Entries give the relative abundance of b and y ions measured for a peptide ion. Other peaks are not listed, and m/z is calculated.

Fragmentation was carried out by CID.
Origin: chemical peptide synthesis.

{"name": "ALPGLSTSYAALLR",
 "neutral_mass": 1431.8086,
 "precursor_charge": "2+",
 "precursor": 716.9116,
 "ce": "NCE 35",
 "mass": [401.287,452.287,472.324,539.319,543.361,624.851,706.425,793.457,894.504,961.499,981.536,1032.536,1145.620,1248.695,1258.704],
 "ab": [2.0,3.0,2.0,1.0,2.0,100.0,3.0,3.0,3.0,2.0,8.0,1.0,1.0,2.0,1.0],
 "label": ["y3","b5","y4","b6","y5","y12 2+","y6","y7","y8","b10","y9","b11","b12","y12","b13"]}

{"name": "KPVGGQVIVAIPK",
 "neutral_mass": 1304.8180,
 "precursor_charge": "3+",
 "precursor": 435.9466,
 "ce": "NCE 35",
 "mass": [147.113,214.647,226.155,244.166,264.181,284.166,320.723,325.223,333.700,357.250,370.257,382.245,390.242,428.287,439.266,475.295,491.308,527.355,531.837,540.842,567.325,580.364,589.369,640.439,666.393,739.508,779.477],
 "ab": [2.0,2.0,3.0,13.0,13.0,11.0,38.0,11.0,24.0,15.0,10.0,2.0,62.0,17.0,4.0,21.0,2.0,100.0,9.0,3.0,19.0,4.0,2.0,44.0,40.0,8.0,9.0],
 "label": ["y1","y4 2+","b2","y2","y5 2+","b6 2+","y6 2+","b3","b7 2+","y3","y7 2+","b4","b8 2+","y4","b5","b10 2+","y10 2+","y5","b11 2+","y11 2+","b6","b12 2+","y12 2+","y6","b7","y7","b8"]}

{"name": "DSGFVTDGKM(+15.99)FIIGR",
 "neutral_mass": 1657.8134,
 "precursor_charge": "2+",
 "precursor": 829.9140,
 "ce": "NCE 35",
 "mass": [232.140,260.088,345.224,407.156,458.309,469.268,506.225,526.781,577.305,601.263,605.377,607.272,626.840,700.374,722.299,728.884,752.412,772.401,779.321,880.507,907.416,937.529,1052.556,1054.451,1153.603,1201.519,1252.672,1314.604,1427.688,1484.709],
 "ab": [1.0,3.0,15.0,18.0,9.0,3.0,14.0,2.0,14.0,1.0,20.0,7.0,23.0,11.0,11.0,25.0,24.0,100.0,5.0,6.0,4.0,62.0,32.0,4.0,79.0,3.0,21.0,8.0,8.0,2.0],
 "label": ["y2","b3","y3","b4","y4","y8 2+","b5","y9 2+","y10 2+","b11 2+","y5","b6","y11 2+","y12 2+","b7","y13 2+","y6","y14 2+","b8","y7","b9","y8","y9","b10","y10","b11","y11","b12","b13","b14"]}

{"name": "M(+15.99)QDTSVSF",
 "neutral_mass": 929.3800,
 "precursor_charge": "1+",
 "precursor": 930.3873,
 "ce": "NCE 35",
 "mass": [276.101,391.128,492.176,540.266,579.208,655.293,678.276,765.308,783.352],
 "ab": [6.4,19.2,28.2,3.8,20.5,5.1,100.0,42.3,2.6],
 "label": ["b2","b3","b4","y5","b5","y6","b6","b7","y7"]}

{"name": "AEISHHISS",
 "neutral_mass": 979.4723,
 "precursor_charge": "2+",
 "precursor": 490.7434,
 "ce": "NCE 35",
 "mass": [193.082,201.087,306.166,314.171,338.164,390.704,394.706,401.203,438.222,443.225,455.225,538.262,580.284,667.316,675.321,780.400,788.405,875.437],
 "ab": [8.0,17.0,2.0,4.0,7.0,29.0,24.0,2.0,100.0,6.0,6.0,2.0,7.0,23.0,25.0,16.0,22.0,3.0],
 "label": ["y2","b2","y3","b3","b6 2+","y7 2+","b7 2+","b4","b8 2+","y4","y8 2+","b5","y5","y6","b6","y7","b7","b8"]}

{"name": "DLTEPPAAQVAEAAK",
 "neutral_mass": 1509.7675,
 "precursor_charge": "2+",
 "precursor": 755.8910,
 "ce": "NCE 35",
 "mass": [330.166,418.230,459.209,478.264,489.267,526.790,556.261,588.335,591.312,641.836,698.378,716.394,724.351,787.431,795.388,955.521,1022.515,1052.573,1181.616,1364.669],
 "ab": [2.0,1.0,13.0,3.0,2.0,78.0,2.0,1.0,2.0,7.0,2.0,3.0,6.0,3.0,2.0,5.0,1.0,100.0,3.0,2.0],
 "label": ["b3","y4","b4","y10 2+","y5","y11 2+","b5","y6","y12 2+","y13 2+","y14 2+","y7","b7","y8","b8","y10","b10","y11","y12","b14"]}

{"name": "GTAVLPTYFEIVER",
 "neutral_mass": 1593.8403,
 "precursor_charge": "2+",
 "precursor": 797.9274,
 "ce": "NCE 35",
 "mass": [329.182,403.230,442.266,516.314,577.298,633.840,640.366,645.357,683.374,718.893,792.425,950.498,955.488,1056.536,1079.541,1153.589,1192.625,1266.673,1291.693,1365.741,1420.736],
 "ab": [5.0,2.0,17.0,3.0,6.0,9.0,1.0,3.0,2.0,1.0,1.0,1.0,2.0,2.0,1.0,100.0,2.0,18.0,1.0,2.0,1.0],
 "label": ["b4","y3","b5","y4","y9 2+","y10 2+","b7","y5","y11 2+","y12 2+","y6","b9","y7","y8","b10","y9","b11","y10","b12","y11","b13"]}

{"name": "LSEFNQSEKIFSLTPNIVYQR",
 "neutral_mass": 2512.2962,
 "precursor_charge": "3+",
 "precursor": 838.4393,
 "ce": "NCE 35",
 "mass": [445.248,466.241,495.772,532.256,565.309,588.798,591.277,595.830,662.333,669.364,678.393,705.849,719.336,762.391,789.954,792.436,806.368,812.914,861.441,889.489,918.462,935.411,975.004,990.537,1019.042,1024.539,1063.505,1103.621,1106.070,1157.097,1170.099,1176.589,1190.653,1323.658,1337.721,1410.690,1523.774,1624.822],
 "ab": [12.0,10.0,4.0,1.0,9.0,2.0,1.0,1.0,5.0,2.0,3.0,4.0,4.0,13.0,6.0,6.0,3.0,59.0,1.0,100.0,3.0,4.0,8.0,33.0,2.0,10.0,3.0,5.0,2.0,1.0,1.0,5.0,8.0,4.0,2.0,2.0,3.0,4.0],
 "label": ["y7 2+","y3","y8 2+","b9 2+","y4","b10 2+","b5","y10 2+","b11 2+","y11 2+","y5","b12 2+","b6","b13 2+","y13 2+","y6","b7","b14 2+","b15 2+","y7","b16 2+","b8","b17 2+","y8","y17 2+","b18 2+","b9","y9","b19 2+","y19 2+","b20 2+","b10","y10","b11","y11","b12","b13","b14"]}

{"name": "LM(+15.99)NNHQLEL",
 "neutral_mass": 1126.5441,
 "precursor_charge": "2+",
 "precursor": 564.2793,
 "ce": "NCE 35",
 "mass": [261.145,374.229,375.170,377.669,434.220,489.213,498.732,502.287,507.737,626.271,754.330,867.432,996.457,1014.467],
 "ab": [8.0,2.0,1.0,3.0,11.0,1.0,100.0,2.0,5.0,3.0,6.0,39.0,6.0,1.0],
 "label": ["y2","y3","b3","b6 2+","y7 2+","b4","b8 2+","y4","y8 2+","b5","b6","y7","b8","y8"]}

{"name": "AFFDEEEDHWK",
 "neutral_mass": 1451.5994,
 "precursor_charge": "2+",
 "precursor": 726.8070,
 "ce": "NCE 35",
 "mass": [219.113,333.192,366.181,470.251,481.208,486.707,544.220,585.278,610.251,617.754,691.288,714.321,739.293,843.363,868.336,972.406,983.363,1087.433,1120.422,1234.501,1306.501],
 "ab": [4.0,14.0,3.0,11.0,5.0,4.0,7.0,12.0,4.0,100.0,19.0,17.0,2.0,26.0,3.0,28.0,7.0,37.0,21.0,29.0,10.0],
 "label": ["b2","y2","b3","y3","b4","y7 2+","y8 2+","y4","b5","y9 2+","y10 2+","y5","b6","y6","b7","y7","b8","y8","b9","y9","b10"]}